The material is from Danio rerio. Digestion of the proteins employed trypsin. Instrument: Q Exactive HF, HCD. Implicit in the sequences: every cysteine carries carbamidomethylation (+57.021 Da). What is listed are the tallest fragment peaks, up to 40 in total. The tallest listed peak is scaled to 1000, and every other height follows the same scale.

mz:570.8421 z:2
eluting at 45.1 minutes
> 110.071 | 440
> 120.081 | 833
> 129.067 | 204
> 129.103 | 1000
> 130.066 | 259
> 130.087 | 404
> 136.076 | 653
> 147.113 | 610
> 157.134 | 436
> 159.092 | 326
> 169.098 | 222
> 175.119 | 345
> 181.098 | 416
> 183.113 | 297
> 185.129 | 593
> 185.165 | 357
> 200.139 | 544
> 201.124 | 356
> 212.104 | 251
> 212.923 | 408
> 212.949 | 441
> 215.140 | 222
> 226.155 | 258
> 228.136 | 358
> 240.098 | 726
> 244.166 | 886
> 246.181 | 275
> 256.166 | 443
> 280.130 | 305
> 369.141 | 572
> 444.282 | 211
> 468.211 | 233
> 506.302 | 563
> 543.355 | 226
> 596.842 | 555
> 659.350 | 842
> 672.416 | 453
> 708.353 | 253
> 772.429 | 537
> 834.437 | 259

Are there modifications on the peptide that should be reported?
None.

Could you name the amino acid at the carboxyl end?
Arginine, written R.

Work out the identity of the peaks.
y1 +R = 175.119; y6 = 659.350; y7 +I = 772.429; b2 +AL = 185.129; b3 +A = 256.166; a2 = 157.134

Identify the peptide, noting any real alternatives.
{"ALALISVSNPR": "99%"}

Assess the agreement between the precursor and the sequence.
The error is +3.0 ppm, given a calculated m/z of 570.8404.